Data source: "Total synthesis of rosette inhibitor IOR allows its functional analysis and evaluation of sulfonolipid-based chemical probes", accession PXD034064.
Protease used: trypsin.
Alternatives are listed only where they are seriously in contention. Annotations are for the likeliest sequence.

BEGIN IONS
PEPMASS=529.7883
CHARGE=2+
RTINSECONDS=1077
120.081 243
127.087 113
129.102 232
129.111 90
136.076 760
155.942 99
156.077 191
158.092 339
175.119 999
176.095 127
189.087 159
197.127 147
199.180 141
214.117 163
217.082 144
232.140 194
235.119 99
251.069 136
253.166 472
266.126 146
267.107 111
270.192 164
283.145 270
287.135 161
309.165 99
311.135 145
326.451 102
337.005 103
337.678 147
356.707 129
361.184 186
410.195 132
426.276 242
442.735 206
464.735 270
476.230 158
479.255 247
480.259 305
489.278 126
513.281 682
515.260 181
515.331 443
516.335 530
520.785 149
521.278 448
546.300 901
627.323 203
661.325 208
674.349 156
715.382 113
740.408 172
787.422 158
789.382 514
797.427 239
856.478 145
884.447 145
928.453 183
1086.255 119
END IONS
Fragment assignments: 175.119 (y1) | 546.300 (y6) | 513.281 (b4) | 789.382 (y8) | 253.166 (b2-NH3) | 521.278 (parent-NH3^2+) | 158.092 (y1-NH3) | 464.735 (y9-NH3^2+) | 797.427 (b8) | 661.325 (y7) | 442.735 (b9^2+) | 627.323 (b6) | 928.453 (y9-NH3) | 740.408 (b7) | 270.192 (b2) | 520.785 (parent-H2O^2+) | 884.447 (b9) | 489.278 (y5)
Sequences that fit:
#1 IRQDGGLGSR [0.99]
Formula: C42H75N17O15 | Theoretical neutral mass: 1057.5629 Da | Precursor mass error: -0.8 ppm | Cleavages seen: 8 of 9 | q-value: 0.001 | Observed mass: 1057.562 Da | Residues the ladder does not order: I1-R2